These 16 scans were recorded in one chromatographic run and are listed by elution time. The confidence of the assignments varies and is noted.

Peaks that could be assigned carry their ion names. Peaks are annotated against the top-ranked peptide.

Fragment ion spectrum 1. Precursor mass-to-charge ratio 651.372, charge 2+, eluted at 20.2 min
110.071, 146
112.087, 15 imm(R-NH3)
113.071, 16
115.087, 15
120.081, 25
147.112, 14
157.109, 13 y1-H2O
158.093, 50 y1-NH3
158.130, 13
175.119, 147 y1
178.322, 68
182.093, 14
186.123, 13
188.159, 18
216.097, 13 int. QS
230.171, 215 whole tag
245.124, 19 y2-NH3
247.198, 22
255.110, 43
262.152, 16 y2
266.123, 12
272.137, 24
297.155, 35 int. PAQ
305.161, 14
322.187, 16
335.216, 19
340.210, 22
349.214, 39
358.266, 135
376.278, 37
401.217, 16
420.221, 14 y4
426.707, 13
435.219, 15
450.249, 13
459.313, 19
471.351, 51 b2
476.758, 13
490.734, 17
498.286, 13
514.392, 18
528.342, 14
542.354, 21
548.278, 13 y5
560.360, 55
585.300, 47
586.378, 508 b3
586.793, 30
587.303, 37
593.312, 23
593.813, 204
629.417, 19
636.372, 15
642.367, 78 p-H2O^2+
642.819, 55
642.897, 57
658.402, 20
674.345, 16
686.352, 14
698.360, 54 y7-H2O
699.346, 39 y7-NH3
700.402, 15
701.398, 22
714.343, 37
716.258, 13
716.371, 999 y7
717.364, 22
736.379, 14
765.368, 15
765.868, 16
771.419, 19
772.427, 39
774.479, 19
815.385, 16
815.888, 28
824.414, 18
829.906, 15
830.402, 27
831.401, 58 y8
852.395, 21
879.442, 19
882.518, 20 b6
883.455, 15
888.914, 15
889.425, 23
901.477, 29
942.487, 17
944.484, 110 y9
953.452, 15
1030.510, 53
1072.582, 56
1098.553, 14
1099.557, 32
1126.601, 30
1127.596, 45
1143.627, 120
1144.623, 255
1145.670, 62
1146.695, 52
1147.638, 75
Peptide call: K[TMT6plex]LDPAQSASR (very likely, 85%); or [TMT6plex]-KLDPAQSASR (long shot, 5%)
The fragments leave the site open.
Taxon: Homo sapiens; Observed mass: 1300.729 Da

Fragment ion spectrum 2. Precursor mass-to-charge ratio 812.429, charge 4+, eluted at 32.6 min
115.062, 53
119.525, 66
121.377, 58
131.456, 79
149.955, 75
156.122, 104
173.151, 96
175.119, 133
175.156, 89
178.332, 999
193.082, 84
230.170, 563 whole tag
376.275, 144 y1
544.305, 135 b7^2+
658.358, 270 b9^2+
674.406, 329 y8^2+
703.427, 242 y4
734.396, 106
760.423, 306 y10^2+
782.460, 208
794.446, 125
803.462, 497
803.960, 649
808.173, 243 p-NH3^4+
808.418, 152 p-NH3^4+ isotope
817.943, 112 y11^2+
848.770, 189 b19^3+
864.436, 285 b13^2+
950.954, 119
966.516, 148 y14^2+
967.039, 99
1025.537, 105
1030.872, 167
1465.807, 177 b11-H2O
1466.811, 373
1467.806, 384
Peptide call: [TMT6plex]-ADAGK[TMT6plex]EGNNPAEN[Deamidated]GDAK[TMT6plex]TDQAQK[TMT6plex] (very likely, 90%)
Taxon: Homo sapiens; Observed mass: 3245.687 Da

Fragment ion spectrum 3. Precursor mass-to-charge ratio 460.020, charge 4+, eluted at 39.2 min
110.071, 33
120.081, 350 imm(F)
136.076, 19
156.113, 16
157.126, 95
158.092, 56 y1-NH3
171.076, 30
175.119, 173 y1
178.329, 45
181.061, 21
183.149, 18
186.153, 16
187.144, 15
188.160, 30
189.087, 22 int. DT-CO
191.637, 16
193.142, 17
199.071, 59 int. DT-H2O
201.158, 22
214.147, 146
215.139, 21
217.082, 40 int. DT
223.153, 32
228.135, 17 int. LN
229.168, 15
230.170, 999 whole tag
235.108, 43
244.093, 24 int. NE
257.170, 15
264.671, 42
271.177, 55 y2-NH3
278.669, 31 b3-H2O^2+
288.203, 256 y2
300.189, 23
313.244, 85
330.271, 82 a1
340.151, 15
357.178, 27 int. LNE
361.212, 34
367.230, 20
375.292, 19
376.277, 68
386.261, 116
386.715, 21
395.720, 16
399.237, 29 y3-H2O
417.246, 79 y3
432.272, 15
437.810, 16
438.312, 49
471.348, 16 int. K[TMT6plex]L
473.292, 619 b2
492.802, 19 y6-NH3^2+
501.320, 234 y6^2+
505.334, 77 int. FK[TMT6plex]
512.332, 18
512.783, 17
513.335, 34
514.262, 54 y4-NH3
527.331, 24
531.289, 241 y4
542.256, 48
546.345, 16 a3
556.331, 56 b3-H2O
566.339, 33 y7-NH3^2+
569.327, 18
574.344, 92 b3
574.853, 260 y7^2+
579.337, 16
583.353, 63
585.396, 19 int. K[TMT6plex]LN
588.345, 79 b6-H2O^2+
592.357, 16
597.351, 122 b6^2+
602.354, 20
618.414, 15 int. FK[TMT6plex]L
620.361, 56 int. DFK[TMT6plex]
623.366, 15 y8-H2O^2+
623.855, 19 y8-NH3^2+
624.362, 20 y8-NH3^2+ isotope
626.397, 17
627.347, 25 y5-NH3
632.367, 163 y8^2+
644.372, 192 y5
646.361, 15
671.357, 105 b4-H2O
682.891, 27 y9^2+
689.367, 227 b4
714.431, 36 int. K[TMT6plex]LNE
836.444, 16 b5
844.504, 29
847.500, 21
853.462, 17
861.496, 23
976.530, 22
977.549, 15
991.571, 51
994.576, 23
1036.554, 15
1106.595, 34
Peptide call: K[TMT6plex]DTDFK[TMT6plex]LNELR (near certain, 98%)
Taxon: Bos taurus; Observed mass: 1836.051 Da

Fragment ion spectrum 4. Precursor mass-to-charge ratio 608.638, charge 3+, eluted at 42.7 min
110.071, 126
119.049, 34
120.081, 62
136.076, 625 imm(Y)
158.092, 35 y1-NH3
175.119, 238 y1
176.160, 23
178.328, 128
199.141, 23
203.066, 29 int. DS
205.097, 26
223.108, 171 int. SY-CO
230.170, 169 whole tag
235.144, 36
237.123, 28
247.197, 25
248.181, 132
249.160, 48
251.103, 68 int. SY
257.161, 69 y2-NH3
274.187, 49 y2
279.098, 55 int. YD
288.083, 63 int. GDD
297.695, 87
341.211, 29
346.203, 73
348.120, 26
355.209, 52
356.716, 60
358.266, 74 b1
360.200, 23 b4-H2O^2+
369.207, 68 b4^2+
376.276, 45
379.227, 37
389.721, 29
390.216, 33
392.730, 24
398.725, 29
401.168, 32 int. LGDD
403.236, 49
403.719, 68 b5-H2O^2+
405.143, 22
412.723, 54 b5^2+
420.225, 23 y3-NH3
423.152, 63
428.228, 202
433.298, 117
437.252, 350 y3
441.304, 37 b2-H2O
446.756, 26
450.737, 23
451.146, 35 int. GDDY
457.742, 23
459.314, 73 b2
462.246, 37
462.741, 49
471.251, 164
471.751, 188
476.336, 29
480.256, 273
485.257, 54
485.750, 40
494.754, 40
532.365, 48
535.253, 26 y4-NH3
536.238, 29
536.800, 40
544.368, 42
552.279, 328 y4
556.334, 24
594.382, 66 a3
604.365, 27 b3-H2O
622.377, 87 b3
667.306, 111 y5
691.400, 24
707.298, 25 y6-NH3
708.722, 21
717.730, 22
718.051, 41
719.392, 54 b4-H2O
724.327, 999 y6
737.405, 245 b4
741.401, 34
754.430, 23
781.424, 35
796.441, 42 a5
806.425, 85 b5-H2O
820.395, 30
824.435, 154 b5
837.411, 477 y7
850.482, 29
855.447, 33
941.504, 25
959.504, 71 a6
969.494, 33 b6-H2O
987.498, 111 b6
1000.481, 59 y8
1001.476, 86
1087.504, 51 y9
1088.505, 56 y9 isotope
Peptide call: [TMT6plex]-KTYDSYLGDDYVR (likely, 65%); or K[TMT6plex]TYDSYLGDDYVR (long shot, 35%)
The fragments leave the site open.
Taxon: Bos taurus; Observed mass: 1822.892 Da

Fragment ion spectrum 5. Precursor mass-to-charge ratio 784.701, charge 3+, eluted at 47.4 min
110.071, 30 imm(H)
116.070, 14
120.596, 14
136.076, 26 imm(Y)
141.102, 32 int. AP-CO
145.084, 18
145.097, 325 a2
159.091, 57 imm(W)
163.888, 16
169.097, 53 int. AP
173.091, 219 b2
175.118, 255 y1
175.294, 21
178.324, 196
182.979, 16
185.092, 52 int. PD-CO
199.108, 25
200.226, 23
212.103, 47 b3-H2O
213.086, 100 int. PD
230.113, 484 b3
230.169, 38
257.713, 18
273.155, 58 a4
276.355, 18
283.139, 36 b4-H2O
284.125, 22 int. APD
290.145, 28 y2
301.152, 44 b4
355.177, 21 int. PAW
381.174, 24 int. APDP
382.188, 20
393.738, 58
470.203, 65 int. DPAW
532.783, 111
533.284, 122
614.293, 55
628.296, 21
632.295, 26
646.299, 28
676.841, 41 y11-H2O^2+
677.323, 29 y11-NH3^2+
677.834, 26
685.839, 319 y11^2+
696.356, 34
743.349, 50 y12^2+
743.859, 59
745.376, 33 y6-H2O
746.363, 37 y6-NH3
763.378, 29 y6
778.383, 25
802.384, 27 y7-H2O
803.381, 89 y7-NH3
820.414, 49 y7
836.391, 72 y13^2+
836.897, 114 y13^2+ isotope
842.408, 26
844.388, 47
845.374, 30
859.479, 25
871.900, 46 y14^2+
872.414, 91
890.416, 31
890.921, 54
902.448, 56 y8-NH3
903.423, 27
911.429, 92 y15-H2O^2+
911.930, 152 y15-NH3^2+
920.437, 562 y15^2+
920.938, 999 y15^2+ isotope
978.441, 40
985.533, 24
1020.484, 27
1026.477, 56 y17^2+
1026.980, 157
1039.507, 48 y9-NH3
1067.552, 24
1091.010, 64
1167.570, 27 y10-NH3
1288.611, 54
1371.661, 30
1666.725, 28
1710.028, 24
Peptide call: TAGAPDPAWDWQHVGPGYRDR (near certain, 99%)
Taxon: Homo sapiens; Observed mass: 2351.081 Da

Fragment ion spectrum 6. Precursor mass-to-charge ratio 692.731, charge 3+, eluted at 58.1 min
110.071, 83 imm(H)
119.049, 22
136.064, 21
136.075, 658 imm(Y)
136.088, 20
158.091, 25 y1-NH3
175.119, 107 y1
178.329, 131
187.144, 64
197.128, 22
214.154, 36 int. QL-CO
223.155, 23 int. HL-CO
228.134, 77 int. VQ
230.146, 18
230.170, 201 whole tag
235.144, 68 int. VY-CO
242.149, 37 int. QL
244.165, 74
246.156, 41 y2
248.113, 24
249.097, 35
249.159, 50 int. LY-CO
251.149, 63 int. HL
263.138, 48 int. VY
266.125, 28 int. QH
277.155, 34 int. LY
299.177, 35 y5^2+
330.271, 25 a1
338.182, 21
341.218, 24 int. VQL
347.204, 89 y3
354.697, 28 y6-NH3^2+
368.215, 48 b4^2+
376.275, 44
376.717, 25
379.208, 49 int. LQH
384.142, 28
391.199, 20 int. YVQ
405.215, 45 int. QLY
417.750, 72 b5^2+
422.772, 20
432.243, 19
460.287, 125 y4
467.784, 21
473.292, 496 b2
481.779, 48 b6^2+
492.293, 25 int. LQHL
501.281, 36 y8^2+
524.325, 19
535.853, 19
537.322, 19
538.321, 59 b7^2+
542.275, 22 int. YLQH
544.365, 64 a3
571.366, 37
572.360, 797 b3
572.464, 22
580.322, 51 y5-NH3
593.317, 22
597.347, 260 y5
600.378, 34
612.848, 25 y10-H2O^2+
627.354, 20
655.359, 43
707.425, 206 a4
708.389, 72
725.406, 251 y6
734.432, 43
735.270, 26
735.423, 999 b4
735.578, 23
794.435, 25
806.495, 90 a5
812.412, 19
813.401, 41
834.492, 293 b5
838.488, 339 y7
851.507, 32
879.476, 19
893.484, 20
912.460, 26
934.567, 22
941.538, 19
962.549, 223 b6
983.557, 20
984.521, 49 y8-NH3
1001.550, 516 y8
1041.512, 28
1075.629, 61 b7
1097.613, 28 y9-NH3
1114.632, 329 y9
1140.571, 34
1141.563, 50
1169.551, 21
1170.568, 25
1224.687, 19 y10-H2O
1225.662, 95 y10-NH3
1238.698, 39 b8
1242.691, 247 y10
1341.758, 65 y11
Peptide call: K[TMT6plex]DVYVQLYLQHLTAR (near certain, 98%)
Taxon: Homo sapiens; Observed mass: 2075.171 Da

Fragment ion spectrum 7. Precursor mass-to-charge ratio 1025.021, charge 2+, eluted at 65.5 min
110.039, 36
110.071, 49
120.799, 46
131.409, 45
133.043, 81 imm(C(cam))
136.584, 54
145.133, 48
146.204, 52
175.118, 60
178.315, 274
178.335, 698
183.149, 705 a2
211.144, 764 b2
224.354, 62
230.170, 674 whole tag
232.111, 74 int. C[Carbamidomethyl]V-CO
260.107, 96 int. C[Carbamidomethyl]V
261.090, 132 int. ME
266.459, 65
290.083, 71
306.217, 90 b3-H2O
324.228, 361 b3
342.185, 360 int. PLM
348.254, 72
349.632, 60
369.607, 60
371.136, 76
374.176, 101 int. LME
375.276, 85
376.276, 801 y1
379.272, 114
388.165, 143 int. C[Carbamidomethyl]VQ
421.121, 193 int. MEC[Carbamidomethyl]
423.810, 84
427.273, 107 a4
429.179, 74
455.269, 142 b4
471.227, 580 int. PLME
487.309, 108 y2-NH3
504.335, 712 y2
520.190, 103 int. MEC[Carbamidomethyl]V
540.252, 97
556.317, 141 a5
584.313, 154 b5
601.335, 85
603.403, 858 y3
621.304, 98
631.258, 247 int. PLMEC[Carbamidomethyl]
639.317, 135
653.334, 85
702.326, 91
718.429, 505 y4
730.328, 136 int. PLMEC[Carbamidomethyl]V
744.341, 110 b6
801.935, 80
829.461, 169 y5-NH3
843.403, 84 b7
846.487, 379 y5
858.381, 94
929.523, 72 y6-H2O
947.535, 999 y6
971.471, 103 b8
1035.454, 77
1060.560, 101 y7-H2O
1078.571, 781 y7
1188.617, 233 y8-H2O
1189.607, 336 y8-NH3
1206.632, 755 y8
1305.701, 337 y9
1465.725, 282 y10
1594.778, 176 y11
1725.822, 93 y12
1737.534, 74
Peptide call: LPLMEC[Carbamidomethyl]VQMTQDVQK[TMT6plex] (near certain, 99%)
Taxon: Homo sapiens; Observed mass: 2048.027 Da

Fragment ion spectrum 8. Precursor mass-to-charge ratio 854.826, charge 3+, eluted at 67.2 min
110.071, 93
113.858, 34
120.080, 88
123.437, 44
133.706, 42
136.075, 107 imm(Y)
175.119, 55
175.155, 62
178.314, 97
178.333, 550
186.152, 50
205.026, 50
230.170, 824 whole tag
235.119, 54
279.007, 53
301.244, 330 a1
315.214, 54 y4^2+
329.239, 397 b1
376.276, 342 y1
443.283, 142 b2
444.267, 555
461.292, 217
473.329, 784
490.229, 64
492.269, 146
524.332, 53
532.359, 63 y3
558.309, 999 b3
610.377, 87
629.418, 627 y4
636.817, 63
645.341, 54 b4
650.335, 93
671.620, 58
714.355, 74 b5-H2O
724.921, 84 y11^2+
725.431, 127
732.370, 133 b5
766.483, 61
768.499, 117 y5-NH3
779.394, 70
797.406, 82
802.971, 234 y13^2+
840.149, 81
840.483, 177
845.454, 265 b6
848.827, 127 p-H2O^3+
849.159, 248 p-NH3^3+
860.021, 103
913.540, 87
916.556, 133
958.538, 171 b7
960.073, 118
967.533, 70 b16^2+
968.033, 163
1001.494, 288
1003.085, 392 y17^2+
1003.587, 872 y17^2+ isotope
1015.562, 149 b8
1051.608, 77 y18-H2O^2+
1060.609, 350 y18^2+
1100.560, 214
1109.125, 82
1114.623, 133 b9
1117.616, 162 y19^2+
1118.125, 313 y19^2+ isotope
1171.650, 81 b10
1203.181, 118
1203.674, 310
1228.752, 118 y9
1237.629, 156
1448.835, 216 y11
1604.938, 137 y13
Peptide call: [TMT6plex]-VNN[Deamidated]SSLIGVGYTQTLRPGVK[TMT6plex] (likely, 80%); or [TMT6plex]-VN[Deamidated]NSSLIGVGYTQTLRPGVK[TMT6plex] (long shot, 20%)
The fragments leave the site open.
Taxon: Homo sapiens; Observed mass: 2561.456 Da

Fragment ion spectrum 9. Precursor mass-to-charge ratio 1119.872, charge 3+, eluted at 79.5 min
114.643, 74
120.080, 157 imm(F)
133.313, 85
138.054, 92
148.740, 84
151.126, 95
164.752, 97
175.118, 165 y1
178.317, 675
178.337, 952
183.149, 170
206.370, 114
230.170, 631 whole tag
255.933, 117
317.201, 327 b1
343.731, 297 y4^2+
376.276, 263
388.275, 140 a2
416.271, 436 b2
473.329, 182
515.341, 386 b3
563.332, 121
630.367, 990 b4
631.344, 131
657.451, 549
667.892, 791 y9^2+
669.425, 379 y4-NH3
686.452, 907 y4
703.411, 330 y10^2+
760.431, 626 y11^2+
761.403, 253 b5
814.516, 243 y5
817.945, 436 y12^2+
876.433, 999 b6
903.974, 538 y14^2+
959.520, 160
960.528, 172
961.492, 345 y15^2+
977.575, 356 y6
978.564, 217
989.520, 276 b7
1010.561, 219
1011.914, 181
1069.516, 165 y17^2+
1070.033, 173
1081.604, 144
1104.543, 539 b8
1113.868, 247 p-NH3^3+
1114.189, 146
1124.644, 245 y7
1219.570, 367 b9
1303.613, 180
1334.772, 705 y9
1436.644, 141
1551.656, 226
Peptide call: [TMT6plex]-SVVDMDLDDTDDGDDNAPLFYQPGK[TMT6plex]R isolated at M+1 (near certain, 99%)
Taxon: Homo sapiens; Observed mass: 3356.594 Da (M+1 peak)

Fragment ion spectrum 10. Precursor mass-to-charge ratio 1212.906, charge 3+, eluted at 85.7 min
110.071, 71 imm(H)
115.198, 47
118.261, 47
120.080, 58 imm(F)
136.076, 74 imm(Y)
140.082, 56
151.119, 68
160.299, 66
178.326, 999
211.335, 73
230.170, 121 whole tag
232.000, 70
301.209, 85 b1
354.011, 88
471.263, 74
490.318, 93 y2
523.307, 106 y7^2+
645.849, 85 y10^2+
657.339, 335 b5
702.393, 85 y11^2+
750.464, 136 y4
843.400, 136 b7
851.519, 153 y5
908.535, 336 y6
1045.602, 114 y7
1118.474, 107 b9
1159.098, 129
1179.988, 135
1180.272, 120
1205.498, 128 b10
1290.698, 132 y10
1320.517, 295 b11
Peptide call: [TMT6plex]-ASGPDGEC[Carbamidomethyl]DSN[Deamidated]GPGFYLYDLGSTHGTFLNK[TMT6plex] isolated at M+1 (very likely, 90%)
Taxon: Homo sapiens; Observed mass: 3635.696 Da (M+1 peak)

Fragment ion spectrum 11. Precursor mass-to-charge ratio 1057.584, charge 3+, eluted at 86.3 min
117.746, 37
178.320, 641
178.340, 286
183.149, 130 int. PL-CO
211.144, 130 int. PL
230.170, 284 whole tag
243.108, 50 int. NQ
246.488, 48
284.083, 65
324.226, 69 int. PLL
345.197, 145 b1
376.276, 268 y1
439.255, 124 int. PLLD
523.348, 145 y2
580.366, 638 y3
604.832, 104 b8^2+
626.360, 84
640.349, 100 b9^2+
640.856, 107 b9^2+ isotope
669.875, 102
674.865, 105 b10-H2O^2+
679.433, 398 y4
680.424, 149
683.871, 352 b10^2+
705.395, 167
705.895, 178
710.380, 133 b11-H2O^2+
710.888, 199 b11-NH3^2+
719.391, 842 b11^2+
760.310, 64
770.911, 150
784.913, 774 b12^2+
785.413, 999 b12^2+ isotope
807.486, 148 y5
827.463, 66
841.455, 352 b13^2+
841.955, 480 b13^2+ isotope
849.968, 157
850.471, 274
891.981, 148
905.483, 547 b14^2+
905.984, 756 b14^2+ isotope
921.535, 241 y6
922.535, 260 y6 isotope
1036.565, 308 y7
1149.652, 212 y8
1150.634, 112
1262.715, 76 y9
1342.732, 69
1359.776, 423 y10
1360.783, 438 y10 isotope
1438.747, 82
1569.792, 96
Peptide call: [TMT6plex]-DSFK[TMT6plex]AGGSASAMLQPLLDNQVGFK[TMT6plex] isolated at M+2 (near certain, 99%)
Taxon: Homo sapiens; Observed mass: 3169.730 Da (M+2 peak)

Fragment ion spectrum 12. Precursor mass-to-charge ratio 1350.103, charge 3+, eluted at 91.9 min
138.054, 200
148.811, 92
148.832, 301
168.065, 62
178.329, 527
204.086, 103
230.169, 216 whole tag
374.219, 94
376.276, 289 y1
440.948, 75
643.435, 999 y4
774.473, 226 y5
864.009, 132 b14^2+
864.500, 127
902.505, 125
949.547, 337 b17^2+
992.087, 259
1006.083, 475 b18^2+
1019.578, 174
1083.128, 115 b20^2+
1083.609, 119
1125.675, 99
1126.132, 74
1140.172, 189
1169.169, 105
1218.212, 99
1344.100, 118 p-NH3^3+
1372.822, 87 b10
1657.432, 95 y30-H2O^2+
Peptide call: [TMT6plex]-GSLGATGEIK[TMT6plex]GPTVGGGLPGIGVQGLEGNLQMPGIK[TMT6plex] isolated at M+1 (very likely, 85%); or something else (long shot, 15%)
Taxon: Homo sapiens; Observed mass: 4047.287 Da (M+1 peak)

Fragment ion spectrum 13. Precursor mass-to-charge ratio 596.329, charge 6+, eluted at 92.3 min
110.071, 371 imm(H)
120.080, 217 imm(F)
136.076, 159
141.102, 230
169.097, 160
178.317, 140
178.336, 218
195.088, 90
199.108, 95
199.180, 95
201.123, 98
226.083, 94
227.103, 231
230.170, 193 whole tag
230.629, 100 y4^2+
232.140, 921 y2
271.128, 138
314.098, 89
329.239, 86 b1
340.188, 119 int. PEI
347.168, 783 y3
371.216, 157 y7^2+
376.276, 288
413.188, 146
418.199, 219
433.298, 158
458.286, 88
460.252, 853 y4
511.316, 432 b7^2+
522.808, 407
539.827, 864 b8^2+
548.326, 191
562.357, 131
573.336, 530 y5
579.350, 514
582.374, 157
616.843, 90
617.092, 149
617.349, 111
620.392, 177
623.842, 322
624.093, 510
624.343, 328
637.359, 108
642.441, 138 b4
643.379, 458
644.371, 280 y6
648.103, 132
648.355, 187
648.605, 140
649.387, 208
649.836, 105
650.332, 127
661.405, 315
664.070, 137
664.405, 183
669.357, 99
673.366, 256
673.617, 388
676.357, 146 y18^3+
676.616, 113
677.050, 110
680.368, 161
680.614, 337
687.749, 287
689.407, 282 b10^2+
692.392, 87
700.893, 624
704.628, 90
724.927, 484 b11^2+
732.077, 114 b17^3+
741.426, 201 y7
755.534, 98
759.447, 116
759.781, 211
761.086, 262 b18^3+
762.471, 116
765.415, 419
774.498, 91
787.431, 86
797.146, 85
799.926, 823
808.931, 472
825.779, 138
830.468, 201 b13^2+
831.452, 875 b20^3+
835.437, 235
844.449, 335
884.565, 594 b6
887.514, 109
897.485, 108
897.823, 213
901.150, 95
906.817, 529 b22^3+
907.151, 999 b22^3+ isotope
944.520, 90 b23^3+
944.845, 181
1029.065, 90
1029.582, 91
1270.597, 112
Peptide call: [TMT6plex]-VLLSLEHGLWAPNLHFHSPNPEIPALLDGR isolated at M+1 (near certain, 98%)
Taxon: Homo sapiens; Observed mass: 3571.930 Da (M+1 peak)

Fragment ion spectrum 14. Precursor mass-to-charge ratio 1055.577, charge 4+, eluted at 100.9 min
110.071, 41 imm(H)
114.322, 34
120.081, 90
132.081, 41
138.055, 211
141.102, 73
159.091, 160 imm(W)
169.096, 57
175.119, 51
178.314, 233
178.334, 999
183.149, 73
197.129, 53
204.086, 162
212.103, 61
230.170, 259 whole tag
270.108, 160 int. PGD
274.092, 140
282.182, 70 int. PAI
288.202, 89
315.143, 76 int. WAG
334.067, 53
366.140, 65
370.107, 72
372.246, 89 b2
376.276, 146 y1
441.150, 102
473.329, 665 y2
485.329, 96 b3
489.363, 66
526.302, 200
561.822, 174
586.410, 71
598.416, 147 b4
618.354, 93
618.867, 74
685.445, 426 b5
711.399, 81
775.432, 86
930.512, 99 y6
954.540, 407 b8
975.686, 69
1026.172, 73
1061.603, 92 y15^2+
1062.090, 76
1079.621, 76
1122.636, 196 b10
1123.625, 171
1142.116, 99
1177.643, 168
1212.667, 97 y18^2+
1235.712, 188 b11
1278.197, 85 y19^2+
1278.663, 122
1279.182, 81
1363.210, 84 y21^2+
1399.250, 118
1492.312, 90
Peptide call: [TMT6plex]-AALLSPGDPAIWAGLMAAC[Carbamidomethyl]HADDK[TMT6plex]LALVNNTQPK[TMT6plex] isolated at M+2 (very likely, 90%)
Taxon: Homo sapiens; Observed mass: 4218.279 Da (M+2 peak)

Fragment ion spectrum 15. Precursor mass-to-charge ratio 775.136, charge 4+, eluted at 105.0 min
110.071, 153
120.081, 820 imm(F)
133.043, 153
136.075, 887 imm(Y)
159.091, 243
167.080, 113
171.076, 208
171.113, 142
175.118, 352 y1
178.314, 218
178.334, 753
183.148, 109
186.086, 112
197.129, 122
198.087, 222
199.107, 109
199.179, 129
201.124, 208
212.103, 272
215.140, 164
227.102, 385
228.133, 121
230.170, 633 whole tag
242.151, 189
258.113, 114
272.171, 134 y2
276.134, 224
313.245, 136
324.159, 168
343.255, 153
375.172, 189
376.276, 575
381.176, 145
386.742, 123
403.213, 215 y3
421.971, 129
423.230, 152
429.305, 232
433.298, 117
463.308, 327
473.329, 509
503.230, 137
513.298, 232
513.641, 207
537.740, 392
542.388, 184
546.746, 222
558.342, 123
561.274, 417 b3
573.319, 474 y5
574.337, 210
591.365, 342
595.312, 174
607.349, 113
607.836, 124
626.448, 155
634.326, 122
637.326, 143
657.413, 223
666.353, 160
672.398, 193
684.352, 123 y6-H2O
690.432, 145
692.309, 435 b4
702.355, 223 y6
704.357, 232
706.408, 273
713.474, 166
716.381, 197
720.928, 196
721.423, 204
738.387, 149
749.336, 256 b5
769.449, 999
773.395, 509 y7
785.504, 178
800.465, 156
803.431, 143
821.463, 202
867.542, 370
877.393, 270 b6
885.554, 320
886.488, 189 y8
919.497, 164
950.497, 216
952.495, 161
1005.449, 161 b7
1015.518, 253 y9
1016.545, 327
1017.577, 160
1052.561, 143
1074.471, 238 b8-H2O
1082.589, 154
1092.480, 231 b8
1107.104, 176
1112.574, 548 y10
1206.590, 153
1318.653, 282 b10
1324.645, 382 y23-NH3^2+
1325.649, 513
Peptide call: [TMT6plex]-DSEMGQQSLLFQIDYPEIAEGIMPR isolated at M+1 (near certain, 99%)
Taxon: Homo sapiens; Observed mass: 3096.515 Da (M+1 peak)

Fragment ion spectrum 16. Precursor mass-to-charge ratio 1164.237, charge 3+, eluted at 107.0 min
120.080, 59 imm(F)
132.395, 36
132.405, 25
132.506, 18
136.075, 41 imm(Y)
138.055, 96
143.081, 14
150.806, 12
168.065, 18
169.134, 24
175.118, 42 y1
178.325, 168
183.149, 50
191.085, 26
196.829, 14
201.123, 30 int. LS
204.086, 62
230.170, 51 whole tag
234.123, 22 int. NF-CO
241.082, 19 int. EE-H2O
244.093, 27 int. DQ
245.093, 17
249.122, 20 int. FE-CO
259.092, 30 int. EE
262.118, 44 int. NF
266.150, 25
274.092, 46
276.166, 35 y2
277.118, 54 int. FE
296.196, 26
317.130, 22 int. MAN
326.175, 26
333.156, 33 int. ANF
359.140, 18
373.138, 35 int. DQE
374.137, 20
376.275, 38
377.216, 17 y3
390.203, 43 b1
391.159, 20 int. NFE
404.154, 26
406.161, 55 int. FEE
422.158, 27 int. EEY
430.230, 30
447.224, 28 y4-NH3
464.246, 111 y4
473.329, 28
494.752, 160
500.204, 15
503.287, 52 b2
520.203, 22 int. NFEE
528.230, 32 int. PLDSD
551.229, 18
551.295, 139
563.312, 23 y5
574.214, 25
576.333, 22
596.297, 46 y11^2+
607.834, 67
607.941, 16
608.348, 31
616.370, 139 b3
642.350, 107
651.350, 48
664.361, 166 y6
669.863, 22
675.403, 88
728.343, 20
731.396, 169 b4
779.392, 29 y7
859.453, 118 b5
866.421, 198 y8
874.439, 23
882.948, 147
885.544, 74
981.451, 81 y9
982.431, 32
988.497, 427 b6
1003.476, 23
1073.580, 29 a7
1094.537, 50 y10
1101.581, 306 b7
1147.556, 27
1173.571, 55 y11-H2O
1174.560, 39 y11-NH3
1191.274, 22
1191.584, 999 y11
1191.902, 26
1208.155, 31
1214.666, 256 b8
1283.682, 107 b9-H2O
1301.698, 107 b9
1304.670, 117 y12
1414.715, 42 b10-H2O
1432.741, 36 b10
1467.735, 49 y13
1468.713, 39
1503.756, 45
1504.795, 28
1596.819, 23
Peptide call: [TMT6plex]-C[Carbamidomethyl]LIDQELLSMANFEEYIPLDSDTVSTTR isolated at M+1 (near certain, 99%)
Taxon: Homo sapiens; Observed mass: 3489.689 Da (M+1 peak)

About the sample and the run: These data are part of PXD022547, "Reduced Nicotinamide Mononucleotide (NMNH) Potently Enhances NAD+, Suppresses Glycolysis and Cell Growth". The sample was prepared from Homo sapiens. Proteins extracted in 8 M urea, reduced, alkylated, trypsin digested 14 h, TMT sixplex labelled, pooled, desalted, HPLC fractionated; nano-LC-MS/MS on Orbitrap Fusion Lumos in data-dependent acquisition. Conditions of this sample: material: cultured cells. Proteins were digested with trypsin. Note that the data were acquired on Orbitrap Fusion Lumos with HCD fragmentation.